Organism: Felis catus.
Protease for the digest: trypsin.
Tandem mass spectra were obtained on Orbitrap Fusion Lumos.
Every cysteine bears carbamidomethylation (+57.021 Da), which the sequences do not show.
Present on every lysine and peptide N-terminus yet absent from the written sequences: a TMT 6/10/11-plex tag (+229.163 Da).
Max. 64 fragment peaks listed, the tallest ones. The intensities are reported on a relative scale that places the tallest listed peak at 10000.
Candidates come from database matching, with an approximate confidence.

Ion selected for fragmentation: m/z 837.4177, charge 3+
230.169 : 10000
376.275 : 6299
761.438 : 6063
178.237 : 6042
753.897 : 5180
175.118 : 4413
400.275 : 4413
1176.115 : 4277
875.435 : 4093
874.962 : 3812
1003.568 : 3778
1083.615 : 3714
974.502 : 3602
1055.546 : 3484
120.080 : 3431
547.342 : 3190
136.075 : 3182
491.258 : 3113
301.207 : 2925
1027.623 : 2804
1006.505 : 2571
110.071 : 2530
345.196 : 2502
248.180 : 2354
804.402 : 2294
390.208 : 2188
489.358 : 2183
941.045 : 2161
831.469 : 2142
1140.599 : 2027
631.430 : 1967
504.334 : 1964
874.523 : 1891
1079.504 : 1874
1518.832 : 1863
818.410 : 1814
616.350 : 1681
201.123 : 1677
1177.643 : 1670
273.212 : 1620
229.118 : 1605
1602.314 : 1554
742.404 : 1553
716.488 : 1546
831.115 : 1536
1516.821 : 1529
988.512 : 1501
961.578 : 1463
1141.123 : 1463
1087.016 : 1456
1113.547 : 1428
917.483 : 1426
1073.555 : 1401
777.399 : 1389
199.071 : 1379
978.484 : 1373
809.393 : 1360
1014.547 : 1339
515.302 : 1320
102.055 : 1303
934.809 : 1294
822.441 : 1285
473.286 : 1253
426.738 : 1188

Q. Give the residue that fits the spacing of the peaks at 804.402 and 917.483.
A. The residue matching the gap of 113.081 is leucine or isoleucine (L/I), residue mass 113.084.

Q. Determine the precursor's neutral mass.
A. 2509.231 Da = 3 × (m/z − 1.00728).

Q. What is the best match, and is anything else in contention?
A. VASEDSGLSTCTVGLWIDAGSR
Match probability: 99%
Alternative assignments: none close

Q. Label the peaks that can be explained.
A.
  175.118 y1
  390.208 y4
  804.402 y7
  917.483 y8
  974.502 y9
  400.275 b2
  616.350 b4
  818.410 b6
  875.435 b7
  988.512 b8
  102.055 imm. E
  230.169 intact tag

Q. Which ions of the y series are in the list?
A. y1, y4, y7, y8 and y9.

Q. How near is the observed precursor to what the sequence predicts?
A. Computed m/z 837.4180, giving -0.4 ppm error.

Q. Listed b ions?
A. b2, b4, b6, b7 and b8.